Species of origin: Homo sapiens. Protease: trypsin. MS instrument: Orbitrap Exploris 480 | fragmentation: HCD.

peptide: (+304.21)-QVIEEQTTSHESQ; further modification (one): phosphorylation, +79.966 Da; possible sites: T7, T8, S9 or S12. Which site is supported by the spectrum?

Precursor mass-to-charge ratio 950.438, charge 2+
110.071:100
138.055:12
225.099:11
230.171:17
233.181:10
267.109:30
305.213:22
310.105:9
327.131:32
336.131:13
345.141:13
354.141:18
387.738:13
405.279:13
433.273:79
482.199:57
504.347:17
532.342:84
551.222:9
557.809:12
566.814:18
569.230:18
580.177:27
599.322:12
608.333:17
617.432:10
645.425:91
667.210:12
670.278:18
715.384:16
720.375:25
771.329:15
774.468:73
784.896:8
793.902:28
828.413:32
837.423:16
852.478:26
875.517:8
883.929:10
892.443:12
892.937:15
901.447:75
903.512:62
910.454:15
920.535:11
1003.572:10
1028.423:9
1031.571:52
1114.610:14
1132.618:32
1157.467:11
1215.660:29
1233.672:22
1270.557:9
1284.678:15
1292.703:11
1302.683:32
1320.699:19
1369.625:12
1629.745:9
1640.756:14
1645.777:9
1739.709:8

When tested against y(4)+ at 580.177, b(11)++ at 793.902 and b(9)+ at 1320.699, the placement at S12 holds and the placement at S9 does not. Fits S12, not T8: y(4)+ at 580.177, b(11)++ at 793.902 and b(8)+ at 1233.672. ion(s): y(4)+ at 580.177, b(11)++ at 793.902 and b(7)+ at 1132.618 | fits: S12 | does not fit: T7. The peptide is (+304.21)-QVIEEQTTSHES(+79.97)Q, with the modification on S12.

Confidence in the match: 99%
Fragment ions:
110.07,immonium H
225.10,int(SH)
267.11,int(HE)
305.21,tag ion
336.13,int(SHE-H2O)
345.14,y(3)-H3PO4+
354.14,int(SHE)
405.28,a(1)+
433.27,b(1)+
482.20,y(4)-H3PO4+
504.35,a(2)+
532.34,b(2)+
569.23,y(5)-H3PO4+
580.18,y(4)+
617.43,a(3)+
645.43,b(3)+
667.21,y(5)+
670.28,y(6)-H3PO4+
720.38,b(10)-H2O++
771.33,y(7)-H3PO4+
774.47,b(4)+
784.90,b(11)-H2O++
793.90,b(11)++
828.41,b(12)-H3PO4++
875.52,a(5)+
901.45,precursor-H3PO4++
903.51,b(5)+
1003.57,a(6)+
1028.42,y(9)-H3PO4+
1031.57,b(6)+
1114.61,b(7)-H2O+
1132.62,b(7)+
1157.47,y(10)-H3PO4+
1215.66,b(8)-H2O+
1233.67,b(8)+
1270.56,y(11)-H3PO4+
1292.70,a(9)+
1302.68,b(9)-H2O+
1320.70,b(9)+
1369.63,y(12)-H3PO4+